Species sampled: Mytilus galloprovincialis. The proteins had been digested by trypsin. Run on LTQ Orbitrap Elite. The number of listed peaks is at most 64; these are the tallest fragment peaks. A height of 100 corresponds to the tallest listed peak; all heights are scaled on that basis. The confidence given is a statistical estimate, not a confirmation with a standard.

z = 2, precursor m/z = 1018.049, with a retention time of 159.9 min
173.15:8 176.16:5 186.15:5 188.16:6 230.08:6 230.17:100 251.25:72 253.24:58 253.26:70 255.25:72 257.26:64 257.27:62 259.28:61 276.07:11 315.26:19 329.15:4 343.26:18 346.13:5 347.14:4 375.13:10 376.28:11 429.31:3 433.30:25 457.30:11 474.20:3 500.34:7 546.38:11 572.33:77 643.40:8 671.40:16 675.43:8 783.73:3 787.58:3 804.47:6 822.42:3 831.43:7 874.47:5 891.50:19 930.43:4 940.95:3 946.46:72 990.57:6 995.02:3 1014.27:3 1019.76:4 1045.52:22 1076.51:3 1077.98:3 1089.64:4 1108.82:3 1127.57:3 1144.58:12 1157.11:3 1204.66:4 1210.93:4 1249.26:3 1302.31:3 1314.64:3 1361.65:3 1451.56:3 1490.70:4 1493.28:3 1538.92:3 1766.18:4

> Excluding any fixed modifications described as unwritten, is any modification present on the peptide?
Yes. Present: a TMT 6/10/11-plex tag on the N-terminus, carbamidomethylation on C5 and a TMT 6/10/11-plex tag on K14.

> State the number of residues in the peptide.
Number of residues: 14.

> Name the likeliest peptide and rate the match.
[TMT6plex]-LNDVC[Carbamidomethyl]DVVSEELGK[TMT6plex]
Reliability: probable, 90%

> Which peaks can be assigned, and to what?
376.28 y1 | 433.30 y2 | 546.38 y3 | 675.43 y4 | 804.47 y5 | 891.50 y6 | 990.57 y7 | 1089.64 y8 | 1204.66 y9 | 343.26 b1 | 457.30 b2 | 572.33 b3 | 671.40 b4 | 831.43 b5 | 946.46 b6 | 1045.52 b7 | 1144.58 b8 | 874.47 y6-NH3 | 1127.57 b8-NH3 | 315.26 a1 | 429.31 a2 | 643.40 a4 | 329.15 internal NDV | 346.13 internal SEE | 375.13 internal DVC[Carbamidomethyl] | 474.20 internal VC[Carbamidomethyl]DV | 230.17 whole tag

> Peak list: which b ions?
b1, b2, b3, b4, b5, b6, b7 and b8.